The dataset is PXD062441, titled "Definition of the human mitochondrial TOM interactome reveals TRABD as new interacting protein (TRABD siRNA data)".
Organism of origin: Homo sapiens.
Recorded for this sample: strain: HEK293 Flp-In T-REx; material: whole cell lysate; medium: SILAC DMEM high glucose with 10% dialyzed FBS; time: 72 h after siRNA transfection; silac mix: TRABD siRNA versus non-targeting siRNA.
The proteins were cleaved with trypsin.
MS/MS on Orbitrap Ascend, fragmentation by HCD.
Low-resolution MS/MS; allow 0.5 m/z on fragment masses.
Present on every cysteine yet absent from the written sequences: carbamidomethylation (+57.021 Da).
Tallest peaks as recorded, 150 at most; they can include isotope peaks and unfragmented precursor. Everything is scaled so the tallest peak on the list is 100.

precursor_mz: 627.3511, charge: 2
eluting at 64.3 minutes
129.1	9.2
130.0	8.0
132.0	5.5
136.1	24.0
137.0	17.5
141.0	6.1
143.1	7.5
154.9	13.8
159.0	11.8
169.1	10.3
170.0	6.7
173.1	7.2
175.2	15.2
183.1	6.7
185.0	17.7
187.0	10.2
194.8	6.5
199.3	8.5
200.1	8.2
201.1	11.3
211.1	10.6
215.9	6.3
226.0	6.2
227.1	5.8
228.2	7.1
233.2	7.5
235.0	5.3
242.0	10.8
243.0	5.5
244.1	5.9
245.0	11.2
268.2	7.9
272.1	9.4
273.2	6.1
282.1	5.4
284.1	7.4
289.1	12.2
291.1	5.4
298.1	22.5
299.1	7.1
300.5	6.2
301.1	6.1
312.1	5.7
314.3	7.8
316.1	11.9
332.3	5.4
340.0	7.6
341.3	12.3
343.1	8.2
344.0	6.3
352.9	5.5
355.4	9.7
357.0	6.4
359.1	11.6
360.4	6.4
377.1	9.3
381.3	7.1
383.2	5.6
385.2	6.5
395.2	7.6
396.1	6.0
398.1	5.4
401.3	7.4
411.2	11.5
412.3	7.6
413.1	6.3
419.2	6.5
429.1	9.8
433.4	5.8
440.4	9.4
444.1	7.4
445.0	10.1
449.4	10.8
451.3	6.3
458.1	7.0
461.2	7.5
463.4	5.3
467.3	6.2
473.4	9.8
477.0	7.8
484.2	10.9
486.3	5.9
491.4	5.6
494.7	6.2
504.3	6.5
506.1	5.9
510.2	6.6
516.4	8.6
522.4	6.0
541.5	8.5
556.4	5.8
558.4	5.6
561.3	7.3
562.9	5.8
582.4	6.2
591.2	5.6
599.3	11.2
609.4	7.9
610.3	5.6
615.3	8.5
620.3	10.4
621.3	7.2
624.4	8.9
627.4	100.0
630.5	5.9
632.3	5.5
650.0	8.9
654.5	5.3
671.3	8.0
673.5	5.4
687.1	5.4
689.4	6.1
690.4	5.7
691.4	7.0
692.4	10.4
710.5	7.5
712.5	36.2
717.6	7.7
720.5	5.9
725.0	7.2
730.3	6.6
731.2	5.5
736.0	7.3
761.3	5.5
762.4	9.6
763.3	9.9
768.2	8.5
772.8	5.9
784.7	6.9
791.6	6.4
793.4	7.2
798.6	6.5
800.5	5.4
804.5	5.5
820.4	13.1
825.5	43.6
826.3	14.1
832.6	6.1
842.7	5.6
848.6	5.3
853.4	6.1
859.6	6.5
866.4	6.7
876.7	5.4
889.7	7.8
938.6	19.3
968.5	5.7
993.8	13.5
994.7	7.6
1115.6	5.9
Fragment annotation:
  185.0 y1
  242.0 y2
  484.2 y4
  599.3 y5
  712.5 y6
  825.5 y7
  938.6 y8
  316.1 b3
  429.1 b4
  298.1 b3-H2O
  411.2 b4-H2O
  175.2 a2
  826.3 y7 isotope
Candidate: DSLIIIDELGR(+10)
P(correct): 99%
Modifications: a heavy SILAC label on R11
Mass error: -2.1 ppm
Share of listed intensity explained: 17%
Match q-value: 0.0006
Species: Homo sapiens
Measured neutral mass: 1252.688 Da
Stretches of unproven order: D1-L3, E8-L9